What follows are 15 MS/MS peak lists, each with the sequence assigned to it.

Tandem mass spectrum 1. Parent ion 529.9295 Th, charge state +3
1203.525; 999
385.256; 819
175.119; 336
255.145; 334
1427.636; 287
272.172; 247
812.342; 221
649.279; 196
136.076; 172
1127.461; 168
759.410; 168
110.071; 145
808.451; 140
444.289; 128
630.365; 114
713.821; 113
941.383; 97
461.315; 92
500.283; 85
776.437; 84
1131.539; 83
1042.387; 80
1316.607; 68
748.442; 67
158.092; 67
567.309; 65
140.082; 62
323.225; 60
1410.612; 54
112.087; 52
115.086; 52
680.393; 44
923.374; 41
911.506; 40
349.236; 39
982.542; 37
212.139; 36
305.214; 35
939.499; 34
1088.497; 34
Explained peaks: 175.119 y(1) +R; 272.172 y(2) +P; 385.256 y(3) +I; 500.283 y(4) +D; 649.279 y(5) +C[+45.9877]; 812.342 y(6) +Y; 941.383 y(7) +E; 1127.461 y(8) +W; 461.315 b(1) +[+304.2071]-R; 776.437 b(3) +WE; 939.499 b(4) +Y; 1088.497 b(5) +C[+45.9877]; 1203.525 b(6) +D; 1316.607 b(7) +I; 158.092 y(1)-NH3; 255.145 y(2)-NH3; 923.374 y(7)-H2O; 630.365 b(2)-NH3; 759.410 b(3)-NH3; 748.442 a(3); 911.506 a(4); 112.087 R-NH3 immonium; 136.076 Y immonium; 305.214 intact tag
Peptide matches:
* [+304.2071]-RWEYC[+45.9877]DIPR	90%

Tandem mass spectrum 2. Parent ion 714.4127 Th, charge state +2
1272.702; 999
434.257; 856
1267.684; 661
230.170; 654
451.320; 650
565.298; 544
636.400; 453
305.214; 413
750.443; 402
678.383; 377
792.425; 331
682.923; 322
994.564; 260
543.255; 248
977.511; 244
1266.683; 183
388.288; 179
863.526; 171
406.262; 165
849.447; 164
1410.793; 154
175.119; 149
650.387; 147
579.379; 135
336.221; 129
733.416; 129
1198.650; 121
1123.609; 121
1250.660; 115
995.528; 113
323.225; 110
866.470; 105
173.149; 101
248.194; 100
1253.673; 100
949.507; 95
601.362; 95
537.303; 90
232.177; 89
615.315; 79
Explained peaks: 451.320 y(1) +K(+304.21); 579.379 y(2) +Q; 636.400 y(3) +G; 750.443 y(4) +N; 863.526 y(5) +L; 994.564 y(6) +M; 434.257 b(1) +(+304.21)-E; 565.298 b(2) +M; 678.383 b(3) +L; 792.425 b(4) +N; 849.447 b(5) +G; 977.511 b(6) +Q; 733.416 y(4)-NH3; 406.262 a(1); 537.303 a(2); 650.387 a(3); 949.507 a(6); 305.214 intact tag
Peptide matches:
* (+304.21)-EMLNGQK(+304.21)	99%

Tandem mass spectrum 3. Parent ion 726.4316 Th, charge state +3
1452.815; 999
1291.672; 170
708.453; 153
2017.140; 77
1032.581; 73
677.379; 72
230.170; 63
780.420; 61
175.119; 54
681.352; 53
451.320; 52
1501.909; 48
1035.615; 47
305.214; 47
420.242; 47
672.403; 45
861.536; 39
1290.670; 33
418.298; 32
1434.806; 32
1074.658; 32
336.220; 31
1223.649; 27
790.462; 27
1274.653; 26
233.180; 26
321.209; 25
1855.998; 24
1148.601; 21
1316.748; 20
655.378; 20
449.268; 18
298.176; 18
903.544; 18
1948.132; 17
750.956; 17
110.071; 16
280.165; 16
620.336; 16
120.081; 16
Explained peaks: 451.320 y(1) +K(+304.21); 861.536 y(5); 1074.658 y(7) +GR; 750.956 y(11)++; 449.268 b(2) +(+304.21)-GS; 677.379 b(4) +ID; 790.462 b(5) +I; 903.544 b(6) +L; 1316.748 b(10); 305.214 intact tag
Peptide matches:
* (+304.21)-GSIDILAEGRPALEK(+304.21)	90%

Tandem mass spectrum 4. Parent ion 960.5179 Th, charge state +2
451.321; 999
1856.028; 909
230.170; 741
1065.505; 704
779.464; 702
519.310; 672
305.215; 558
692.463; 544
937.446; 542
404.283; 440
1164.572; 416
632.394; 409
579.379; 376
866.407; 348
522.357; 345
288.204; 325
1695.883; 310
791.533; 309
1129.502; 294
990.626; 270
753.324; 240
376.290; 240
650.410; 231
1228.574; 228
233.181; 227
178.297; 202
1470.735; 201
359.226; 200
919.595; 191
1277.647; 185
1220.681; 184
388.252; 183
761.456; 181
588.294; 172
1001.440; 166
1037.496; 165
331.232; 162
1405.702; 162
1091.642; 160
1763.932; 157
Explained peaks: 451.321 y(1) +K[+304.2071]; 579.379 y(2) +Q; 692.463 y(3) +L; 791.533 y(4) +V; 919.595 y(5) +Q; 990.626 y(6) +A; 1001.440 b(6); 1129.502 b(7) +Q; 1228.574 b(8) +V; 753.324 b(4)-CH4SO; 866.407 b(5)-CH4SO; 937.446 b(6)-CH4SO; 1065.505 b(7)-CH4SO; 1164.572 b(8)-CH4SO; 305.215 intact tag
Peptide matches:
* [+304.2071]-M[+15.9949]ESC[+45.9877]LAQVLQK[+304.2071]	90%

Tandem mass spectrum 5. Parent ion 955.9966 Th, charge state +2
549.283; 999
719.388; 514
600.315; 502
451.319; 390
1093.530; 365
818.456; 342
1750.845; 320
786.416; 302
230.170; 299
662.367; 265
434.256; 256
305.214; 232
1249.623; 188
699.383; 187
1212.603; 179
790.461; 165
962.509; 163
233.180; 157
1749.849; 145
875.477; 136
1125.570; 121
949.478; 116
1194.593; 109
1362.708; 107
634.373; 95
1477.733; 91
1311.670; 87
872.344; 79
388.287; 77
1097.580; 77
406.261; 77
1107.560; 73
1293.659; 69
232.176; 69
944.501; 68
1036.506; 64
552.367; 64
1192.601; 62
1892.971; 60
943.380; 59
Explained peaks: 451.319 y(1) +K[+304.2071]; 600.315 y(2) +C[+45.9877]; 699.383 y(3) +V; 786.416 y(4) +S; 949.478 y(5) +Y; 1036.506 y(6) +S; 1093.530 y(7) +G; 1192.601 y(8) +V; 1249.623 y(9) +G; 1362.708 y(10) +I; 1477.733 y(11) +D; 434.256 b(1) +[+304.2071]-E; 549.283 b(2) +D; 662.367 b(3) +I; 719.388 b(4) +G; 818.456 b(5) +V; 875.477 b(6) +G; 962.509 b(7) +S; 1125.570 b(8) +Y; 1212.603 b(9) +S; 1311.670 b(10) +V; 944.501 b(7)-H2O; 1107.560 b(8)-H2O; 1194.593 b(9)-H2O; 1293.659 b(10)-H2O; 406.261 a(1); 634.373 a(3); 790.461 a(5); 1097.580 a(8); 305.214 intact tag
Peptide matches:
* [+304.2071]-EDIGVGSYSVC[+45.9877]K[+304.2071]	90%

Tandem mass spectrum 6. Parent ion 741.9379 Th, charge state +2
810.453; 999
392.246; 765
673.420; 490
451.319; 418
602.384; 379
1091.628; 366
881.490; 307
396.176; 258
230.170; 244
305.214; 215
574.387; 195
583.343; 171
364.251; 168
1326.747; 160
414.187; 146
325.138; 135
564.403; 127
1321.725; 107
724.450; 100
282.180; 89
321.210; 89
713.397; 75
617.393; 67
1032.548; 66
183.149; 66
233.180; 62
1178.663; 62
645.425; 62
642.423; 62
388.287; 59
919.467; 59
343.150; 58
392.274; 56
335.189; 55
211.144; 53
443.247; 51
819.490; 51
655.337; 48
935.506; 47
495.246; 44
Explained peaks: 451.319 y(1) +K[+304.2071]; 564.403 y(2) +I; 713.397 y(3) +C[+45.9877]; 810.453 y(4) +P; 881.490 y(5) +A; 1091.628 y(7) +PI; 392.246 b(1) +[+304.2071]-S; 602.384 b(3) +PI; 673.420 b(4) +A; 919.467 b(6) +PC[+45.9877]; 1032.548 b(7) +I; 364.251 a(1); 574.387 a(3); 645.425 a(4); 183.149 int(PI-CO); 211.144 int(PI); 282.180 int(PIA); 305.214 intact tag
Peptide matches:
* [+304.2071]-SPIAPC[+45.9877]IK[+304.2071]	90%

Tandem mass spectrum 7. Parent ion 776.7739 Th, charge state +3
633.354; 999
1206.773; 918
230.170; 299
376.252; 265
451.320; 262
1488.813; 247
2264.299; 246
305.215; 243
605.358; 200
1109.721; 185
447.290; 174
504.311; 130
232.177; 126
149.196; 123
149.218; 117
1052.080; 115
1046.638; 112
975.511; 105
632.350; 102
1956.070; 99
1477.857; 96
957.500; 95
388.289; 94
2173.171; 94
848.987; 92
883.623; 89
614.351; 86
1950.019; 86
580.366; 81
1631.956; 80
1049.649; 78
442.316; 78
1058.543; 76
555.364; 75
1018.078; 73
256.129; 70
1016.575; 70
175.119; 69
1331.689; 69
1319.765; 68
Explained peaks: 451.320 y(1) +K(+304.21); 883.623 y(2) +K(+304.21); 442.316 y(2)++; 1109.721 y(4) +PE; 555.364 y(4)++; 1206.773 y(5) +P; 376.252 b(1) +(+304.21)-A; 447.290 b(2) +A; 504.311 b(3) +G; 633.354 b(4) +E; 975.511 b(8); 1631.956 y(10)-CH4SO; 957.500 b(8)-H2O; 1058.543 b(9)-CH4SO; 605.358 a(4); 256.129 int(PGT); 305.215 intact tag
Peptide matches:
* (+304.21)-AAGEPGTSM(+15.99)PPEK(+304.21)K(+304.21)	99%

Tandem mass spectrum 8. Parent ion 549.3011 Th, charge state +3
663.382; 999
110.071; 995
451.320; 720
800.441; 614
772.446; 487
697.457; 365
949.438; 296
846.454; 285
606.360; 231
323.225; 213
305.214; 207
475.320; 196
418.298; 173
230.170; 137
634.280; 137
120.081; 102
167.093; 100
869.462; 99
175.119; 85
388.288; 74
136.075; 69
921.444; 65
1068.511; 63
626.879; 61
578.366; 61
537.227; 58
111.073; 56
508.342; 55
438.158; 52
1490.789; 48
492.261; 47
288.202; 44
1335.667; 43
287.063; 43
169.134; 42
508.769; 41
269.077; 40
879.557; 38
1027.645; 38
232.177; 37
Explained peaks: 451.320 y(1) +K[+304.2071]; 697.457 y(3) +FV; 846.454 y(4) +C[+45.9877]; 492.261 y(5)++ +H; 418.298 b(1) +[+304.2071]-L; 475.320 b(2) +G; 606.360 b(3) +M; 663.382 b(4) +G; 800.441 b(5) +H; 949.438 b(6) +C[+45.9877]; 578.366 a(3); 772.446 a(5); 921.444 a(6); 287.063 int(HC[+45.9877]); 110.071 H immonium; 120.081 F immonium; 305.214 intact tag; 111.073 H immonium M+1
Peptide matches:
* [+304.2071]-LGMGHC[+45.9877]FVK[+304.2071]	90%

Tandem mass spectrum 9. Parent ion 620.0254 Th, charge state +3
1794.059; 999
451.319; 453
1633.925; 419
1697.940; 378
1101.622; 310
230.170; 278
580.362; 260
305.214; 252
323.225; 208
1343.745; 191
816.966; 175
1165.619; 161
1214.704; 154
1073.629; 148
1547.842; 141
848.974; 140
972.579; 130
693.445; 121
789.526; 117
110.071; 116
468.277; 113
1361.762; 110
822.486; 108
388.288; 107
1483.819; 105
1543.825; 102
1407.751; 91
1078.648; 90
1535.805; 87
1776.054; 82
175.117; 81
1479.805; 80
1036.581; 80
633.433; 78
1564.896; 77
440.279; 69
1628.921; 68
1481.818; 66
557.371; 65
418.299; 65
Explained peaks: 451.319 y(1) +K(+304.21); 580.362 y(2) +E; 693.445 y(3) +L; 822.486 y(4) +E; 1036.581 b(6); 1165.619 b(7) +E; 1407.751 b(9) +LE; 557.371 b(2)-NH3; 972.579 b(6)-CH4SO; 1101.622 b(7)-CH4SO; 1214.704 b(8)-CH4SO; 1343.745 b(9)-CH4SO; 633.433 a(3); 305.214 intact tag
Peptide matches:
* (+304.21)-RISM(+15.99)VEELEK(+304.21)	90%

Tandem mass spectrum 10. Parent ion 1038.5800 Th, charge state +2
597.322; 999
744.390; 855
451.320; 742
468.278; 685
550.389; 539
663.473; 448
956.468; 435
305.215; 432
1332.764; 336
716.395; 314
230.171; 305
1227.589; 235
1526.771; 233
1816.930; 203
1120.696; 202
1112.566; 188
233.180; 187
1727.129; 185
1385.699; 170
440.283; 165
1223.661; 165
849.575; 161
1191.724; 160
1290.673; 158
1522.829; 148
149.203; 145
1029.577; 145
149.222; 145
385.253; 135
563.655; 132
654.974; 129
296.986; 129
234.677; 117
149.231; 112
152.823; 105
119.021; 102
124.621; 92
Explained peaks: 451.320 y(1) +K(+304.21); 550.389 y(2) +V; 663.473 y(3) +I; 849.575 y(5) +SV; 1120.696 y(8) +GVD; 1332.764 y(10) +PD; 468.278 b(1) +(+304.21)-Y; 597.322 b(2) +E; 744.390 b(3) +F; 956.468 b(5) +PD; 1112.566 b(7) +GV; 1227.589 b(8) +D; 1526.771 b(11) +SVI; 440.283 a(1); 716.395 a(3); 1029.577 precursor-H2O++; 305.215 intact tag
Peptide matches:
* (+304.21)-YEFPDGVDSVIVK(+304.21)	99%

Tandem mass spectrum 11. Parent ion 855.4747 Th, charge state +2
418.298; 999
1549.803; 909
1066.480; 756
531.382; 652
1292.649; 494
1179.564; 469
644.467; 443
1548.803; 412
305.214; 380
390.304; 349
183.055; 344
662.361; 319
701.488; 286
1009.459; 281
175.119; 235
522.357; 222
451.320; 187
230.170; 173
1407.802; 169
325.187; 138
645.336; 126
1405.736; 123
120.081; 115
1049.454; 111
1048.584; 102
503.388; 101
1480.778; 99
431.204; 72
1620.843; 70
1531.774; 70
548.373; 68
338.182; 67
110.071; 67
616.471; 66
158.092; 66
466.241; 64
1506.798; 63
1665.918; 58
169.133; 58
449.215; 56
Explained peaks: 175.119 y(1) +R; 338.182 y(2) +Y; 466.241 y(3) +Q; 662.361 y(5) +PV; 1009.459 y(8) +PC[+45.9877]T; 1066.480 y(9) +G; 1179.564 y(10) +L; 1292.649 y(11) +L; 418.298 b(1) +[+304.2071]-L; 531.382 b(2) +L; 644.467 b(3) +L; 701.488 b(4) +G; 1048.584 b(7) +PC[+45.9877]T; 158.092 y(1)-NH3; 449.215 y(3)-NH3; 645.336 y(5)-NH3; 1049.454 y(9)-NH3; 390.304 a(1); 503.388 a(2); 616.471 a(3); 325.187 int(PVQ); 305.214 intact tag
Peptide matches:
* [+304.2071]-LLLGPC[+45.9877]TPVQYR	90%

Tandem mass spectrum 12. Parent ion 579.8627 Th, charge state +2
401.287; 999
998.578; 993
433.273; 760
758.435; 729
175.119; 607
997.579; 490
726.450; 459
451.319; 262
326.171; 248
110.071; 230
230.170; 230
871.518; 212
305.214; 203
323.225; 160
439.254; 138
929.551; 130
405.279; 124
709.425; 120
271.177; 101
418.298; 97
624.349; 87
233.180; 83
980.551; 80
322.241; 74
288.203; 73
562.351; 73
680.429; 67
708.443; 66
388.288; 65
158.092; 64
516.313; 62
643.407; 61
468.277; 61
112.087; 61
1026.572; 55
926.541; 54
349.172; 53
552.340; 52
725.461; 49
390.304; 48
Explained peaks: 175.119 y(1) +R; 288.203 y(2) +I; 401.287 y(3) +L; 516.313 y(4) +D; 726.450 y(6) +PL; 433.273 b(1) +(+304.21)-Q; 643.407 b(3) +PL; 758.435 b(4) +D; 871.518 b(5) +L; 158.092 y(1)-NH3; 271.177 y(2)-NH3; 708.443 y(6)-H2O; 709.425 y(6)-NH3; 405.279 a(1); 326.171 int(PLD); 439.254 int(PLDL); 552.340 int(PLDLI); 112.087 R-NH3 immonium; 305.214 intact tag
Peptide matches:
* (+304.21)-QPLDLIR	90%
* (+304.21)-QPIDLIR	5%

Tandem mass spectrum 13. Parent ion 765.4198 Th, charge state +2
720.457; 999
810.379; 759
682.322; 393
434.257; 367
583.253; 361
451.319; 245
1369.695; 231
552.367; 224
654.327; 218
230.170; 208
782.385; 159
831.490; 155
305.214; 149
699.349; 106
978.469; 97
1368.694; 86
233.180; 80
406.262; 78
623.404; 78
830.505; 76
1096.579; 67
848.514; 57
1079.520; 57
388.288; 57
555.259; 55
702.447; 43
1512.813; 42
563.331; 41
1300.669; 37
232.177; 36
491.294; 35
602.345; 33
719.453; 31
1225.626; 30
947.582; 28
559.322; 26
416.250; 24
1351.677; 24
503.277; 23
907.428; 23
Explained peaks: 451.319 y(1) +K[+304.2071]; 552.367 y(2) +T; 623.404 y(3) +A; 720.457 y(4) +P; 848.514 y(5) +Q; 947.582 y(6) +V; 1096.579 y(7) +C[+45.9877]; 434.257 b(1) +[+304.2071]-E; 583.253 b(2) +C[+45.9877]; 682.322 b(3) +V; 810.379 b(4) +Q; 907.428 b(5) +P; 978.469 b(6) +A; 1079.520 b(7) +T; 702.447 y(4)-H2O; 830.505 y(5)-H2O; 831.490 y(5)-NH3; 416.250 y(5)-NH3++; 406.262 a(1); 555.259 a(2); 654.327 a(3); 782.385 a(4); 305.214 intact tag
Peptide matches:
* [+304.2071]-EC[+45.9877]VQPATK[+304.2071]	90%

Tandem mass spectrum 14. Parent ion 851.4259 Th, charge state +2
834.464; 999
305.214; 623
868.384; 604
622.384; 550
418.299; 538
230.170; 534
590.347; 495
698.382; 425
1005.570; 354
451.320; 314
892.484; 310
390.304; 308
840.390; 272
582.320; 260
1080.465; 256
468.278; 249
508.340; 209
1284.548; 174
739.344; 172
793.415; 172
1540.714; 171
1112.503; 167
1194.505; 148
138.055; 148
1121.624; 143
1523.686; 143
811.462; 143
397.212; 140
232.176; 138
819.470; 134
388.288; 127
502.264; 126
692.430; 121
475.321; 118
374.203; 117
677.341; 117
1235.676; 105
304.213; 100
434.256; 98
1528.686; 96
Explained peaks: 451.320 y(1) +K[+304.2071]; 508.340 y(2) +G; 622.384 y(3) +N; 834.464 y(5) +PD; 1112.503 y(7) +C[+45.9877]E; 1284.548 y(9) +GD; 418.299 b(1) +[+304.2071]-L; 475.321 b(2) +G; 590.347 b(3) +D; 739.344 b(4) +C[+45.9877]; 868.384 b(5) +E; 1080.465 b(7) +PD; 1194.505 b(8) +N; 390.304 a(1); 840.390 a(5); 305.214 intact tag
Peptide matches:
* [+304.2071]-LGDC[+45.9877]EPDNGK[+304.2071]	90%

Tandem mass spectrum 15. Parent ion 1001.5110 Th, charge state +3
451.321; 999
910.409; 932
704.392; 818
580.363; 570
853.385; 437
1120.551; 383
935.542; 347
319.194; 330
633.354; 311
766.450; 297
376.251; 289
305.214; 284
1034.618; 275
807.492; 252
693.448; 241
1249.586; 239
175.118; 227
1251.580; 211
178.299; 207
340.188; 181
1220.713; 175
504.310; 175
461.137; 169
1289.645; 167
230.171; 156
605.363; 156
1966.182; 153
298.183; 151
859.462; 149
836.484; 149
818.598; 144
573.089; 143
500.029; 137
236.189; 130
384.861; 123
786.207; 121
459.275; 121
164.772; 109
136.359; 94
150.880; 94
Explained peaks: 451.321 y(1) +K[+304.2071]; 580.363 y(2) +E; 693.448 y(3) +L; 807.492 y(4) +N; 935.542 y(5) +Q; 1034.618 y(6) +V; 1220.713 y(8) +SV; 376.251 b(1) +[+304.2071]-A; 504.310 b(2) +Q; 633.354 b(3) +E; 704.392 b(4) +A; 853.385 b(5) +C[+45.9877]; 910.409 b(6) +G; 1120.551 b(8) +PL; 1249.586 b(9) +E; 459.275 y(5)-H2O++; 605.363 a(3); 340.188 int(PLE); 305.214 intact tag
Peptide matches:
* [+304.2071]-AQEAC[+45.9877]GPLEM[+15.9949]DSALSVVQNLEK[+304.2071]	90%

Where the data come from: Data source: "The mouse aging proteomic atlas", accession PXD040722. organism=Mus musculus. Protease used: trypsin. Recorded on Orbitrap Fusion Lumos.